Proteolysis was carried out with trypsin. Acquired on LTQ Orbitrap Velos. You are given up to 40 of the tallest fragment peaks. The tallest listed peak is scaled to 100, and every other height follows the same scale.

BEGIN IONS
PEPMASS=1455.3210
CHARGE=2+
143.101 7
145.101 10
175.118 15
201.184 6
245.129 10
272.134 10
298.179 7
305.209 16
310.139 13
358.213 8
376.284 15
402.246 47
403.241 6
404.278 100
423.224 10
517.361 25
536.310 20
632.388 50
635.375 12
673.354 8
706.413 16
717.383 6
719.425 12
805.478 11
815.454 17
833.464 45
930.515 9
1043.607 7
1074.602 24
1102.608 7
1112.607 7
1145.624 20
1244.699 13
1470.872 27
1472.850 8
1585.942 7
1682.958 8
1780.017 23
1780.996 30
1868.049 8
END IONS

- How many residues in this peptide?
  A total of 24 residues.

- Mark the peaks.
  - 175.118: y1 +R
- 402.246: y3 +IN
- 717.383: y6 +LSD
- 1074.602: y9 +PFL
- 1145.624: y10 +A
- 1244.699: y11 +V
- 1470.872: y13 +LI
- 1682.958: y15 +PD
- 1780.017: y16 +P
- 404.278: b1 +[+304.2054]-V
- 517.361: b2 +I
- 632.388: b3 +D
- 719.425: b4 +S
- 833.464: b5 +N
- 930.515: b6 +P
- 1043.607: b7 +L
- 272.134: y2-NH3
- 815.454: b5-H2O
- 1112.607: b8-H2O
- 376.284: a1
- 245.129: int PF
- 310.139: int PPD
- 358.213: int PFL
- 423.224: int PPDL
- 536.310: int PPDLI
- 635.375: int PPDLIV
- 673.354: int PFLLSD

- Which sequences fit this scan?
  [+304.2054]-VIDSNPLSPPDLIVAPFLLSDINR, high

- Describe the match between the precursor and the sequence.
  Calculated m/z: 1455.3181; error: +2.0 ppm.

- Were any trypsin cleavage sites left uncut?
  No, none.

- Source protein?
  SEA domain-containing protein (PTTT1_LOCUS18493, A0A8J9SKB2), residues 294 to 317.

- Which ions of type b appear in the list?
  b1, b2, b3, b4, b5, b6 and b7.